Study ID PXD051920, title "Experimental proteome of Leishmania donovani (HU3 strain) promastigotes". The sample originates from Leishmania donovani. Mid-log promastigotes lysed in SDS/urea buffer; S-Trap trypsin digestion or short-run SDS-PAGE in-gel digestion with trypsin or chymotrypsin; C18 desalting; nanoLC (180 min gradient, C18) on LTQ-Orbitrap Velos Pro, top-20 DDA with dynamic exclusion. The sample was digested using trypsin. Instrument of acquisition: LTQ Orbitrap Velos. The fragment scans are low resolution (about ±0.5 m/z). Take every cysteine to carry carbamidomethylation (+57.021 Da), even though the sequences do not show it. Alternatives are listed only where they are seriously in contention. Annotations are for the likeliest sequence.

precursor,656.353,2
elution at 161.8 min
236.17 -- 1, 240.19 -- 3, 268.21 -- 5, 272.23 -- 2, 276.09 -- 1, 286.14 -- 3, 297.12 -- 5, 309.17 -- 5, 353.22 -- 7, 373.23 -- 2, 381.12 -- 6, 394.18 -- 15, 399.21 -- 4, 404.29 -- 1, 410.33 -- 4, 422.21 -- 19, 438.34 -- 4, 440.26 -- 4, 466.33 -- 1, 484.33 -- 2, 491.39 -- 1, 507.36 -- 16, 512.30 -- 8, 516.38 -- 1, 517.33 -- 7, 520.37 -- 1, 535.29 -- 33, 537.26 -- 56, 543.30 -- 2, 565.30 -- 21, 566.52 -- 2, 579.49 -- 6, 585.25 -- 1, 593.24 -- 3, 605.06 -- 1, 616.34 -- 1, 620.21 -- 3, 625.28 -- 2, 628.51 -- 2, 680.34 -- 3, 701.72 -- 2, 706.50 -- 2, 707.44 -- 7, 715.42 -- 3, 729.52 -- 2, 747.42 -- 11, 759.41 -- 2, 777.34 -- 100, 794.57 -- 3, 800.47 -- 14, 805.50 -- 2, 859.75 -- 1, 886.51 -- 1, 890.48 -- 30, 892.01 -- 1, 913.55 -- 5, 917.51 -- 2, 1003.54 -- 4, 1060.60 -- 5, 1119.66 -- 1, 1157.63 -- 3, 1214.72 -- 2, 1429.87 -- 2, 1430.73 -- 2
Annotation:
- 565.30: y4
- 680.34: y5
- 777.34: y6
- 890.48: y7
- 1003.54: y8
- 1060.60: y9
- 1157.63: y10
- 579.49: y10^2+
- 309.17: b4
- 422.21: b5
- 535.29: b6
- 747.42: b8
- 759.41: y6-H2O
- 517.33: b6-H2O
- 729.52: b8-H2O
- 394.18: a5
- 507.36: a6
ID: PGPGLLPDGWFR - high, 99%
Calculated mass: 1310.6772 Da; Bonds covered: 7 of 11; Order not fixed by the main ion series: P1-G2, G9-R12